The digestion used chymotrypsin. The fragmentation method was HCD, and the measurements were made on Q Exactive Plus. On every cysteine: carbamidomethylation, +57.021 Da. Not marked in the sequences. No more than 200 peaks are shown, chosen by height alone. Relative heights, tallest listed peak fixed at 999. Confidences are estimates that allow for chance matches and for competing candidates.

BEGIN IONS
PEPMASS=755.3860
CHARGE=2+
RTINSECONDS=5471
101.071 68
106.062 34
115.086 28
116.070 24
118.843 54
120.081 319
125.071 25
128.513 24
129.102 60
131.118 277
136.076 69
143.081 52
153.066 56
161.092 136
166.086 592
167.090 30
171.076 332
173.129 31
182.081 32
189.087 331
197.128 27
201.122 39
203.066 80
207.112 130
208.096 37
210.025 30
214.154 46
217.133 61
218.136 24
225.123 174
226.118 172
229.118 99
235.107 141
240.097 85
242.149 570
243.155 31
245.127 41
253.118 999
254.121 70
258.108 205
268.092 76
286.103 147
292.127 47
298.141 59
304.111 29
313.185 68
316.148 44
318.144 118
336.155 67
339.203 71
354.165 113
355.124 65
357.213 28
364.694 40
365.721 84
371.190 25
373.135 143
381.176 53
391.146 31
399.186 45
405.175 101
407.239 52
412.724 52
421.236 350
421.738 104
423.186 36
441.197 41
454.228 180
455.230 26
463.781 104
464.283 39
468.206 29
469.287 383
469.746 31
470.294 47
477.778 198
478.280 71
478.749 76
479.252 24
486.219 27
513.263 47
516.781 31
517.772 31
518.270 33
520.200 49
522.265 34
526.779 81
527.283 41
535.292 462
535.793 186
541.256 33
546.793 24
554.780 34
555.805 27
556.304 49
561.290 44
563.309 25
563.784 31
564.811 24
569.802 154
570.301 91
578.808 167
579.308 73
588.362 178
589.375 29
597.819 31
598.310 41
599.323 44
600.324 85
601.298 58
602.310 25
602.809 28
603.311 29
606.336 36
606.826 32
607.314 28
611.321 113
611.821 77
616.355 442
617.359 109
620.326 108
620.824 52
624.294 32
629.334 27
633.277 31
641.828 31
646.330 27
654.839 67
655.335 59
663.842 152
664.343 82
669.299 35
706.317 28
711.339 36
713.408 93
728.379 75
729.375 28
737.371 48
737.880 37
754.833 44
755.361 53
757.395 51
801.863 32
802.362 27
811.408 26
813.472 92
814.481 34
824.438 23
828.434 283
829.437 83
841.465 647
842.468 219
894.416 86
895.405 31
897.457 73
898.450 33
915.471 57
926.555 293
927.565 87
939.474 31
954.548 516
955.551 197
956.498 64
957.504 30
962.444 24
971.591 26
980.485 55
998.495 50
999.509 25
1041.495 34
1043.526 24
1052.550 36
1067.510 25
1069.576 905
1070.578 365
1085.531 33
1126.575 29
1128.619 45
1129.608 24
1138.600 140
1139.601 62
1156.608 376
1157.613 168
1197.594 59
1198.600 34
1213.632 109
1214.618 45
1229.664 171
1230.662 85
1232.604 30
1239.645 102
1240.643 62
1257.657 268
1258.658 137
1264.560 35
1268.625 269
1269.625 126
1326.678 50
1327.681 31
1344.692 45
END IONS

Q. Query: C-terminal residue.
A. F = phenylalanine.

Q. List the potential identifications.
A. LQARFPQLDSTSF
Probability correct: 0.99

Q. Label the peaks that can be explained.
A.
101.071,immonium Q
120.081,immonium F
161.092,internal ST-CO
166.086,y1
167.090,y1 iso1
171.076,internal ST-H2O
189.087,internal ST
201.122,internal LD-CO
203.066,internal DS
214.154,a2
217.133,internal FP-CO
218.136,internal FP-CO iso1
225.123,b2-NH3
226.118,internal PQ
229.118,internal LD
235.107,y2-H2O
242.149,b2
243.155,b2 iso1
245.127,internal FP
253.118,y2
254.121,y2 iso1
286.103,internal DST-H2O
298.141,internal LDS-H2O
304.111,internal DST
313.185,b3
316.148,internal LDS
336.155,y3-H2O
339.203,internal PQL
354.165,y3
391.146,internal DSTS
412.724,b7-NH3++
421.236,b7++
421.738,b7++ iso1
423.186,y4-H2O
441.197,y4
454.228,internal PQLD
455.230,internal PQLD iso1
469.287,b4
470.294,b4 iso1
477.778,b8++
478.280,b8++ iso1
526.779,b9-NH3++
527.283,b9-NH3++ iso1
535.292,b9++
535.793,b9++ iso1
569.802,b10-H2O++
570.301,b10-H2O++ iso1
578.808,b10++
579.308,b10++ iso1
588.362,a5
599.323,b5-NH3
616.355,b5
617.359,b5 iso1
620.326,b11-H2O++
620.824,b11-H2O++ iso1
629.334,b11++
663.842,b12-H2O++
664.343,b12-H2O++ iso1
713.408,b6
813.472,a7
814.481,a7 iso1
824.438,b7-NH3
841.465,b7
842.468,b7 iso1
894.416,y8
926.555,a8
927.565,a8 iso1
954.548,b8
955.551,b8 iso1
1041.495,y9
1052.550,b9-NH3
1069.576,b9
1070.578,b9 iso1
1128.619,a10
1138.600,b10-H2O
1139.601,b10-H2O iso1
1156.608,b10
1157.613,b10 iso1
1197.594,y10
1198.600,y10 iso1
1229.664,a11
1230.662,a11 iso1
1239.645,b11-H2O
1240.643,b11-H2O iso1
1257.657,b11
1258.658,b11 iso1
1268.625,y11
1269.625,y11 iso1
1326.678,b12-H2O
1327.681,b12-H2O iso1
1344.692,b12

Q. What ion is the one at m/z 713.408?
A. m/z 713.408 is assigned as b6, that is, the first 6 residues (LQARFP), charge 1+.

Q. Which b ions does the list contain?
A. b2, b3, b4, b5, b6, b7, b8, b9, b10, b11 and b12.